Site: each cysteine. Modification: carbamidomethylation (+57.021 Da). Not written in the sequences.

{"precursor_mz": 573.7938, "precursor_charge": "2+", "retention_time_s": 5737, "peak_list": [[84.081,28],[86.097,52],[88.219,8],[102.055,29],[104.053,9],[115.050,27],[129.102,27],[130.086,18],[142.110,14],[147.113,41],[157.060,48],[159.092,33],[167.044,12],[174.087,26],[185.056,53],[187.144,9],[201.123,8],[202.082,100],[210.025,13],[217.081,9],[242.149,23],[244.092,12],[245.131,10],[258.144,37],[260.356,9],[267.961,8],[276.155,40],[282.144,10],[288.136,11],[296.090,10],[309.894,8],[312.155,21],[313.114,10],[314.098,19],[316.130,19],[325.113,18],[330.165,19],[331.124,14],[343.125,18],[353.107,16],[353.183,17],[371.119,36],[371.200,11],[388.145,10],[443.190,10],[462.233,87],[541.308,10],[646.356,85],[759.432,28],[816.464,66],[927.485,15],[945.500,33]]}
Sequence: SNEGLALWEK (firm, 99%)
Modified residues: none; Formula: C51H79N13O17; Calculated mass: 1145.5717 Da; Precursor mass error: +1.2 ppm; Intensity explained: 73%; Backbone bonds with an ion: 7 of 9; Residues the ladder does not order: S1-N2, A6-L7
Identified fragments: b2 (202.082); y3 (462.233); y5 (646.356); y7 (816.464); b2-NH3 (185.056); imm. L/I (86.097); y1 (147.113); y2 (276.155); y2-H2O (258.144); b4-NH3 (371.119); y8 (945.500); imm. W (159.092); imm. E (102.055); imm. K-NH3 (84.081); y6 (759.432); y1-H2O (129.102); a2 (174.087); int(GLA) (242.149); int(WE) (316.130); b3-NH3 (314.098); y1-NH3 (130.086); y8-H2O (927.485); b3 (331.124); int(NE) (244.092); int(WE-CO) (288.136); b4 (388.145); b3-H2O (313.114)

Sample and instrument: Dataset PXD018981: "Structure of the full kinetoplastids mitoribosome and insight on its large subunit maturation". Species listed for the study: Leishmania tarentolae and Trypanosoma cruzi cruzi. Cryo-EM study of mitoribosomes purified from the kinetoplastid parasites Leishmania tarentolae and Trypanosoma cruzi. Proteomics of the purified mitoribosome samples identifies their protein composition. The two species are analysed separately, without a treatment comparison. Cleaved with trypsin. The peptides were measured on Q Exactive.